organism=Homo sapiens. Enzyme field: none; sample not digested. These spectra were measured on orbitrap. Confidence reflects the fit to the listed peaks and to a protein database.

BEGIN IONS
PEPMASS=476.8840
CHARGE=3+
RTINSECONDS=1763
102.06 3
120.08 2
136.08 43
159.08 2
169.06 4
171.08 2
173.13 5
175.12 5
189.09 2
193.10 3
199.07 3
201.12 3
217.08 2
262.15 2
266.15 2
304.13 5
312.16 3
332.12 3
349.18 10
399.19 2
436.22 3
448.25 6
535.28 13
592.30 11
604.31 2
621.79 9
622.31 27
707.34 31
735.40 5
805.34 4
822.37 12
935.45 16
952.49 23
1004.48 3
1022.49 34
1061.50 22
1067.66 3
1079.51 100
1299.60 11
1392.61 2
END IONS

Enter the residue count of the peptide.
Residue count: 13.

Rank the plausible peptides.
#1 EGYGSLDDRSSSR 99%

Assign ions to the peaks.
[(102.06, "a1"), (136.08, "imm. Y"), (159.08, "a2"), (169.06, "b2-H2O"), (173.13, "internal-SL-CO"), (175.12, "y1"), (201.12, "internal-SL"), (262.15, "y2"), (332.12, "b3-H2O"), (349.18, "y3"), (436.22, "y4"), (621.79, "y11²⁺"), (707.34, "y6"), (805.34, "y7-NH3"), (822.37, "y7"), (935.45, "y8"), (1004.48, "y9-H2O"), (1022.49, "y9"), (1061.50, "y10-H2O"), (1079.51, "y10"), (1299.60, "y12")]
Probable co-eluting peptide: ESLSSVSSR (2+), giving b2 217.08, y4 448.25, y5 535.28, y6 622.31, y7 735.40